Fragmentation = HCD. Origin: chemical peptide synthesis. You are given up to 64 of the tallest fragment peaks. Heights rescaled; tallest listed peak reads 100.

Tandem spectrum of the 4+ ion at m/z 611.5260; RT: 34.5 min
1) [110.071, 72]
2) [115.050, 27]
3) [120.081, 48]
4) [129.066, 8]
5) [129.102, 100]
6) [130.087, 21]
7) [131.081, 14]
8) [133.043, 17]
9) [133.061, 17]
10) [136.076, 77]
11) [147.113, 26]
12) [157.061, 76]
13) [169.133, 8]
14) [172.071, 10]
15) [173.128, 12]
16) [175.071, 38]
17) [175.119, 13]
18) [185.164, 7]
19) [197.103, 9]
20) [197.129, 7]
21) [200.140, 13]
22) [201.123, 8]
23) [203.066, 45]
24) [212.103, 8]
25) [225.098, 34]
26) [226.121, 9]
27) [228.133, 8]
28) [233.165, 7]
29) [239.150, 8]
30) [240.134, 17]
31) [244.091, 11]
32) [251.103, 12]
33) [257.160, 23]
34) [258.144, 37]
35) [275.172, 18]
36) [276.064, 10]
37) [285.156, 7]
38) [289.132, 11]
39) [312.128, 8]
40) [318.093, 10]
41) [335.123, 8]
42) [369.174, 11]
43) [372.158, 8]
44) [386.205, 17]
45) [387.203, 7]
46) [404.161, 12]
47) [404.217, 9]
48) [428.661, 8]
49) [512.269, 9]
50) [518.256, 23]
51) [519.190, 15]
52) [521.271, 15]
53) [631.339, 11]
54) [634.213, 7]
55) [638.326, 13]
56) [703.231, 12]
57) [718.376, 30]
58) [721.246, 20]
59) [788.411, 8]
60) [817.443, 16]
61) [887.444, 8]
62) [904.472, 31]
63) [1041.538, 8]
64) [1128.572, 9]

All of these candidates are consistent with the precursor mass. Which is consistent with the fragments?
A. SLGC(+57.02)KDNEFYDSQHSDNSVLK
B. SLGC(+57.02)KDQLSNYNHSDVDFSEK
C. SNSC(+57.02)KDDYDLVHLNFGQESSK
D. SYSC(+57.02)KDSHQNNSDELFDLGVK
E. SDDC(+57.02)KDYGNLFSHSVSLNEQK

E, which is SDDC(+57.02)KDYGNLFSHSVSLNEQK.

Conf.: high
Assignments: imm(H) 110.071; imm(F) 120.081; y1-H2O+ 129.102; y1-NH3+ 130.087; imm(C(cam)) 133.043; imm(Y) 136.076; y1+ 147.113; internal GN 172.071; internal SL-CO 173.128; a2+ 175.071; internal SH-CO 197.103; internal NL-CO 200.140; internal SL 201.123; b2+ 203.066; internal SH 225.098; internal NL 228.133; internal NE 244.091; y2-H2O+ 257.160; y2-NH3+ 258.144; y2+ 275.172; internal DC(+57.02) 276.064; internal GNL 285.156; internal C(+57.02)K 289.132; internal SHS 312.128; b3+ 318.093; y3-H2O+ 386.205; internal DC(+57.02)K 404.161; y3+ 404.217; y9-H2O++ 512.269; y4+ 518.256; b9-H2O++ 519.190; y9++ 521.271; y5+ 631.339; y11++ 638.326; b6-H2O+ 703.231; y6+ 718.376; b6+ 721.246; y7+ 817.443; y8-NH3+ 887.444; y8+ 904.472; y9+ 1041.538; y10+ 1128.572